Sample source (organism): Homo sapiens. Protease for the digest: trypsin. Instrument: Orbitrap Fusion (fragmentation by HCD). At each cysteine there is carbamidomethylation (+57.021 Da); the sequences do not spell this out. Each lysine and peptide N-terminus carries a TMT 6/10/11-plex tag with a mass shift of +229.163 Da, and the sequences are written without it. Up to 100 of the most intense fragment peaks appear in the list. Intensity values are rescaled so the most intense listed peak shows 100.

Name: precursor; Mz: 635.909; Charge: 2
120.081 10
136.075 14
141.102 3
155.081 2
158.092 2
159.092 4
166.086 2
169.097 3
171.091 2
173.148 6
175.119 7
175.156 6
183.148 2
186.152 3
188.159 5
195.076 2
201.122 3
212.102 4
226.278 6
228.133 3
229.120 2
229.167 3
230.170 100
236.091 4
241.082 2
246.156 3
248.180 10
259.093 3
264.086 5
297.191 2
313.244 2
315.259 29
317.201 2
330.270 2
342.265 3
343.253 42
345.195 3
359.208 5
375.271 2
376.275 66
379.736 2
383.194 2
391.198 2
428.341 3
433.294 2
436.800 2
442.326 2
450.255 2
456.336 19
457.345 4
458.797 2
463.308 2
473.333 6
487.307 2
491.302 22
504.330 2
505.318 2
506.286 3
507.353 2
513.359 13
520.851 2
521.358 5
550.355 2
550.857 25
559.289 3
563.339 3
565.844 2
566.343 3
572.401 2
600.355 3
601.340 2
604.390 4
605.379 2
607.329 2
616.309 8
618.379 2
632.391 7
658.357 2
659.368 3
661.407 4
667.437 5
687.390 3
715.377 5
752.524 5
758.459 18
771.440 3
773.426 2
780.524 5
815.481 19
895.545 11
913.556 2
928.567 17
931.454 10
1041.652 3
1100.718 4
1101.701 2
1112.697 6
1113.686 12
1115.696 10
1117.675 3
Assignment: ILGPGLN(deam)K
Posterior probability: 0.99
Mods: deamidation on N7 | Formula: C53[13C]8H105N11[15N]2O15 | Cleavages seen: 7 of 7
What each peak is: 376.275 = y(1) | 491.302 = y(2) | 604.390 = y(3) | 661.407 = y(4) | 758.459 = y(5) | 379.736 = y(5)^2+ | 815.481 = y(6) | 928.567 = y(7) | 343.253 = b(1) | 456.336 = b(2) | 513.359 = b(3) | 667.437 = b(5) | 780.524 = b(6) | 895.545 = b(7) | 315.259 = a(1) | 428.341 = a(2) | 752.524 = a(6) | 212.102 = int. GPG | 383.194 = int. PGLN(deam) | 230.170 = whole tag